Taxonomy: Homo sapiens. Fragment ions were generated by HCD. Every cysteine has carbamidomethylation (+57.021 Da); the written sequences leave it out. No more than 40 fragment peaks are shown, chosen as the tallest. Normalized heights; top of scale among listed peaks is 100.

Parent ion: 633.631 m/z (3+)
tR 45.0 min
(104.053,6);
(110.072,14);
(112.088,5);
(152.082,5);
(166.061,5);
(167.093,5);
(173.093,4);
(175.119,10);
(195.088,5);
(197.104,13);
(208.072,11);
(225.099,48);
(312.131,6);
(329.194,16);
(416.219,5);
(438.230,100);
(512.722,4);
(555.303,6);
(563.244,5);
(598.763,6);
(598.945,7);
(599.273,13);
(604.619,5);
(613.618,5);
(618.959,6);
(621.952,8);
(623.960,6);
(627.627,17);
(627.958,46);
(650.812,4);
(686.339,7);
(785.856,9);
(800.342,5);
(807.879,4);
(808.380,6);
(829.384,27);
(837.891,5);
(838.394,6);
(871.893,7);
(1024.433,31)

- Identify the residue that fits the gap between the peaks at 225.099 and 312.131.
  The gap comes to 87.032. The residue that fits is serine (S), residue mass 87.032.

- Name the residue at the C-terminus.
  R (arginine).

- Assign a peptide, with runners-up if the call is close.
  SHSMRYFDTAMSRPGR [very high, 99%]

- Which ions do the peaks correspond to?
  175.119: y1 | 329.194: y3 | 438.230: y8++ | 650.812: y11++ | 837.891: y14++ | 604.619: y15+++ | 225.099: b2 | 312.131: b3 | 599.273: b5 | 1024.433: b8 | 512.722: b8++ | 563.244: b9++ | 598.763: b10++ | 785.856: b13++ | 555.303: y5-NH3 | 686.339: y6-NH3 | 829.384: y14-NH3++ | 197.104: a2 | 627.627: precursor-H2O+++ | 627.958: precursor-NH3+++ | 173.093: int. TA | 104.053: immonium M | 110.072: immonium H | 112.088: immonium R-NH3 | 838.394: y14++ iso1